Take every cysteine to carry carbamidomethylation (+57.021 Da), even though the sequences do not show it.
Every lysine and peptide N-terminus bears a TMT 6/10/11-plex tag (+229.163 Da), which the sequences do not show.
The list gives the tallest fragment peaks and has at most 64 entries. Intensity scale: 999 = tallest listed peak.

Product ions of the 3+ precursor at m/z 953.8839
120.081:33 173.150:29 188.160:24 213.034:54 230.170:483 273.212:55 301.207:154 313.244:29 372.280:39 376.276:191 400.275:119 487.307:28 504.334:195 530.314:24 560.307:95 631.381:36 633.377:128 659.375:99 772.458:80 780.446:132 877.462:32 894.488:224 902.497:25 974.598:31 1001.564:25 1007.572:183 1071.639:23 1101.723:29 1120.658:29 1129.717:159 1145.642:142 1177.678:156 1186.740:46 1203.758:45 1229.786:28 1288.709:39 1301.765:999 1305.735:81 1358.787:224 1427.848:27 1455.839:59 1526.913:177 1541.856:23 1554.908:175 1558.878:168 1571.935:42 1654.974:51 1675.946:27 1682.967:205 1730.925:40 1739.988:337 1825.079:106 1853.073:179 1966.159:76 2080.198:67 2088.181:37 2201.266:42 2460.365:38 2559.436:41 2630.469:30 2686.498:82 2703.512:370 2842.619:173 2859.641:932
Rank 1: AVCVLKGDGPVQGIINFEQK
Est. probability: 0.99
PTMs: only the fixed ones
Theoretical neutral mass: 2858.6297 Da
Precursor mass error: +0.1 ppm
Explained intensity: 85%
Backbone bonds with an ion: 19 of 19
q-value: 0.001
Neutral mass: 2858.630 Da
Residues whose order the peaks leave open: none
Labelled peaks: 1301.765 [b8] | 2859.641 [prec] | 230.170 [whole tag] | 1739.988 [b13] | 894.488 [y5] | 1358.787 [b9] | 1682.967 [b12] | 504.334 [y2] | 376.276 [y1] | 1007.572 [y6] | 1853.073 [b14] | 1526.913 [a11] | 1554.908 [b11] | 1558.878 [y12] | 1129.717 [b6] | 1177.678 [y8] | 301.207 [b1] | 780.446 [y4] | 633.377 [y3] | 400.275 [b2] | 1825.079 [a14] | 659.375 [b4] | 560.307 [b3] | 1305.735 [y9] | 772.458 [b5] | 1966.159 [b15] | 2080.198 [b16] | 1455.839 [b10] | 273.212 [a1] | 1654.974 [a12] | 1186.740 [b7] | 2201.266 [y16] | 2559.436 [y19] | 1730.925 [y14] | 1288.709 [y9-NH3] | 372.280 [a2] | 2460.365 [y18] | 2088.181 [y15] | 631.381 [a4] | 120.081 [immonium F] | 877.462 [y5-NH3] | 1120.658 [y7] | 1101.723 [a6] | 487.307 [y2-NH3] | 1427.848 [a10] | 530.314 [internal-KGD] | 1541.856 [y12-NH3]

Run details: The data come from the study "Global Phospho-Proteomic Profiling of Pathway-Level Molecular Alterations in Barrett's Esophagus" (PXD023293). Organism(s): Homo sapiens. Recorded for this sample: material: esophageal biopsy; multiplexed: Barrett's esophagus, paired adjacent normal and non-Barrett's control biopsies. Digestion: trypsin. Tandem mass spectra were obtained on Q Exactive HF-X. Where isotope peaks gave a fragment's charge, it was converted to its singly charged m/z.